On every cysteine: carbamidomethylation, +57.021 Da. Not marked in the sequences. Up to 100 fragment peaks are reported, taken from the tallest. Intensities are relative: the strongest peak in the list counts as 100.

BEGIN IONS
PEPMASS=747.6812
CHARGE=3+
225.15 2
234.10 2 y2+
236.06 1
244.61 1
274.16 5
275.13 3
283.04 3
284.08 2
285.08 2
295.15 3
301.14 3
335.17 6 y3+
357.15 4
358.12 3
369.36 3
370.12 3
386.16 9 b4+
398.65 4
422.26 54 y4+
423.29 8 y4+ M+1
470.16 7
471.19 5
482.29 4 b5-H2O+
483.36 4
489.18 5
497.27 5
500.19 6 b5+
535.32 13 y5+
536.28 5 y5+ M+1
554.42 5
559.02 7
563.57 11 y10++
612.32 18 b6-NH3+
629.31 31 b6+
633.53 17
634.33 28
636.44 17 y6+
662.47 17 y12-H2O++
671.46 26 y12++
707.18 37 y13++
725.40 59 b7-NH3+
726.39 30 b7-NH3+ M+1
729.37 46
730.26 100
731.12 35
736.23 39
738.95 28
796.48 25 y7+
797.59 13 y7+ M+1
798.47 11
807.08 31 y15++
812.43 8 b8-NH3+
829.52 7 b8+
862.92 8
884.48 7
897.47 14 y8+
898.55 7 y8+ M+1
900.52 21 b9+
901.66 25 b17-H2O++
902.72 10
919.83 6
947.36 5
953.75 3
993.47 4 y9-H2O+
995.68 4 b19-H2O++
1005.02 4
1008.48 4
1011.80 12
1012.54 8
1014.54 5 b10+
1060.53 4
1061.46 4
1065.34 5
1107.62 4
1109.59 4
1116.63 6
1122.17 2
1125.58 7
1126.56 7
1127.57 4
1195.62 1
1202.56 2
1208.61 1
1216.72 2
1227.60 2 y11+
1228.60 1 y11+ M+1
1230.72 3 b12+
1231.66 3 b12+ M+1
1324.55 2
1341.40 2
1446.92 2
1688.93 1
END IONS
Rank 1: ISNANEISANTN[Deamidated]NTCTISTSK
Confidence: tentative
Other contenders: ISNANEISANTNN[Deamidated]TCTISTSK (speculative); ISNANEISAN[Deamidated]TNNTCTISTSK (speculative)
Protein match: SWI/SNF global transcription activator complex subunit SWP82 (SWP82, P43554); Location: 249-269; Taxon: Saccharomyces cerevisiae

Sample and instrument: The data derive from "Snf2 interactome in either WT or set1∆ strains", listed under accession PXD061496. The sample was obtained from Saccharomyces cerevisiae. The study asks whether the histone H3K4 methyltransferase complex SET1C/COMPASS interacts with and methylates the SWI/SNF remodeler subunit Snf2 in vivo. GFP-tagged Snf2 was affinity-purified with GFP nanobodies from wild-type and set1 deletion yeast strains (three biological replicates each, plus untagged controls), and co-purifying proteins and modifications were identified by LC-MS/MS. Sample details: material: Snf2-GFP affinity purification; extract: GFP nanobody pull-down, in-gel trypsin digest. For digestion, trypsin was used. The measurements were made on Orbitrap Fusion. MS2 resolution: low (0.5 m/z tolerance).